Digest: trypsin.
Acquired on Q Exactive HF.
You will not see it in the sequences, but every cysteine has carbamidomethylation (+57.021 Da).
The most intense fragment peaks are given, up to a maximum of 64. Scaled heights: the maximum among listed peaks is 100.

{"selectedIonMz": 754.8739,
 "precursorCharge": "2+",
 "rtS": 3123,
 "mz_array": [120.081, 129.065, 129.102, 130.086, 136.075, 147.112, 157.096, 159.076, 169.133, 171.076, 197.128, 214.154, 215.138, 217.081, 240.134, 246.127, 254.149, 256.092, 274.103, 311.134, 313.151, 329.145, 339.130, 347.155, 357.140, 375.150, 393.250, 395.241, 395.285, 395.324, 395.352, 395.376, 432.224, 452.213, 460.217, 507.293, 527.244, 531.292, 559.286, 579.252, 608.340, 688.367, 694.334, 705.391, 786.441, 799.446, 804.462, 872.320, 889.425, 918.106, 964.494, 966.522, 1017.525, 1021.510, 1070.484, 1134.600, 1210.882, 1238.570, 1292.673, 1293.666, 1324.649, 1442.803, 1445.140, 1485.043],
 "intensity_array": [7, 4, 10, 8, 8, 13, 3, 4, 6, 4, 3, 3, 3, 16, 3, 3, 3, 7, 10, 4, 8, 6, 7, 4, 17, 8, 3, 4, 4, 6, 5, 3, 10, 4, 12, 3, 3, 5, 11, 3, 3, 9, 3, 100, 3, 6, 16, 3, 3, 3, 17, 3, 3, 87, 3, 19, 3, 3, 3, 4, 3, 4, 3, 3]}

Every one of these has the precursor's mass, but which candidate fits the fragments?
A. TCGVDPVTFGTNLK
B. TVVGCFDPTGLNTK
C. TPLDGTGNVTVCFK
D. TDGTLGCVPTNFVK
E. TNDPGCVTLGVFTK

Option D. Matches among the b and y ions: 1 for A, 1 for B, 1 for C, 13 for D and 2 for E.

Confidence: secure
Fragment matches: 120.081 is immonium F, 129.102 is y1-H2O+, 130.086 is y1-NH3+, 147.112 is y1+, 159.076 is int. GT, 169.133 is int. VP-CO, 197.128 is int. VP, 215.138 is int. TL, 217.081 is b2+, 256.092 is b3-H2O+, 274.103 is b3+, 313.151 is int. PTN, 347.155 is a4+, 357.140 is b4-H2O+, 375.150 is b4+, 393.250 is y3+, 460.217 is int. PTNF, 507.293 is y4+, 527.244 is b6-H2O+, 559.286 is y10-NH3++, 608.340 is y5+, 688.367 is y6-NH3+, 705.391 is y6+, 804.462 is y7+, 964.494 is y8+, 1021.510 is y9+, 1134.600 is y10+, 1292.673 is y12+, 1293.666 is y12+ isotope